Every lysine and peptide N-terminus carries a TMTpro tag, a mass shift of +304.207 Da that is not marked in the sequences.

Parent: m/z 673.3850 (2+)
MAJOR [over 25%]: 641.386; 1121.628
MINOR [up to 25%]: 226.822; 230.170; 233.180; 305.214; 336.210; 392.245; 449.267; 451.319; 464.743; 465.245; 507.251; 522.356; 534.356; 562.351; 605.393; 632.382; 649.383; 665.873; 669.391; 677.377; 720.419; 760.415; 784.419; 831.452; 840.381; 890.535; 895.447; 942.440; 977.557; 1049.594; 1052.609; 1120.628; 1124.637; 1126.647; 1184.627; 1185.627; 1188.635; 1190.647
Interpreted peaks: y1 451.32, y2 522.36, y3 669.39, y4 784.42, b1 392.25, b2 449.27, b3 562.35, b4 677.38, b6 895.45, y3-CH4SO 605.39, y4-CH4SO 720.42, b5-CH4SO 760.42, b6-CH4SO 831.45, a3 534.36, a4 649.38, p-CH4SO^2 641.39, whole tag 305.21
Hits:
#1 SGIDM(+15.99)AK | 99%
Modifications: oxidation on M5
Calculated mass: 1344.7568 Da
Error: -1.0 ppm
Bonds covered: 6 of 6
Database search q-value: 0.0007
Protein: Large ribosomal subunit protein uL18 (rplR, Q6MJ28)
Protein's organism: Bdellovibrio bacteriovorus

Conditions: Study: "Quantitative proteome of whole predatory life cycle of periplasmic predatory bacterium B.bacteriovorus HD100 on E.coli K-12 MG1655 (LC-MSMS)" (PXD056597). Sampled organism(s): Bdellovibrio bacteriovorus HD100. Proteins were cut into peptides with trypsin. Spectra were acquired on Orbitrap Fusion Lumos.